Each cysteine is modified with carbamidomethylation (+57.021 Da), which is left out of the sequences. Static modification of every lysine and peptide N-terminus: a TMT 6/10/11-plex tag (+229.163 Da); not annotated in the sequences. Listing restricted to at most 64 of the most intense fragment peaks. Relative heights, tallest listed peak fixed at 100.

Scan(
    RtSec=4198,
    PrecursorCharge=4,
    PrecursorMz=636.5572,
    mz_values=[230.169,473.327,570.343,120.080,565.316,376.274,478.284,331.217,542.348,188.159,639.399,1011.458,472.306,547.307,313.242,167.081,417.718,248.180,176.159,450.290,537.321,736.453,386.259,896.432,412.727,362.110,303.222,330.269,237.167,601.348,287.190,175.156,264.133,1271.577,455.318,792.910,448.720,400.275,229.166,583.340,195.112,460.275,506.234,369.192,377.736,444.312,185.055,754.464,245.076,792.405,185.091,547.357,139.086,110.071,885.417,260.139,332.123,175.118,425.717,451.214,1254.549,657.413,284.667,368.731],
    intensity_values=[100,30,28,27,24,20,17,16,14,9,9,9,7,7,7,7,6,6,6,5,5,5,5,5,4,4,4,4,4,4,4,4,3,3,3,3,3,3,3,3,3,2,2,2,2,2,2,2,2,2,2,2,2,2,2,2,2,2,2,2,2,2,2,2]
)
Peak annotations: 120.080: imm. F; 195.112: PP internal; 230.169: intact tag; 237.167: y2++; 245.076: DE internal; 303.222: a1; 331.217: b1; 362.110: PPS(ph) internal; 368.731: y5-H3PO4++; 369.192: y4++; 376.274: y1; 417.718: y5++; 444.312: NK-CO internal; 450.290: a2; 455.318: y2-H2O; 460.275: b2-H2O; 472.306: NK internal; 473.327: y2; 478.284: b2; 537.321: a3; 542.348: y3-H3PO4; 547.307: b3-H2O; 547.357: y6-H3PO4++; 565.316: b3; 583.340: ENK-H2O internal; 601.348: ENK internal; 639.399: y4-H3PO4; 736.453: y5-H3PO4; 896.432: b6-H3PO4; 1011.458: b7-H3PO4; 1254.549: b9-H3PO4
Likeliest peptide: TFSFS(ph)DDENKPPS(ph)PK - 0.95
Elemental formula: C99[13C]12H172N21[15N]3O39P2 | Backbone bonds with an ion: 7 of 14 | Protein: Scm-like with four MBT domains protein 1 (SFMBT1, Q9UHJ3) | Position in protein: 763-777 | Organism: Homo sapiens | Order taken from the database: F4-K10, P12-S13

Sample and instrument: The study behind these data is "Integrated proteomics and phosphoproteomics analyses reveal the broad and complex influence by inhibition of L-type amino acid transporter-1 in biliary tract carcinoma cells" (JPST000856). Sample from Homo sapiens. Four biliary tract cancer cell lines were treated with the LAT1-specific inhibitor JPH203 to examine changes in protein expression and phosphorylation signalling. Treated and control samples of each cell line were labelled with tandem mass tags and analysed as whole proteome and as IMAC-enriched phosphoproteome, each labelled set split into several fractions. Conditions of this sample: strain: KKU-100; material: biliary tract cancer cells; extract: IMAC phosphopeptide enrichment. Proteins were subjected to digestion with trypsin. Data acquired on Q Exactive.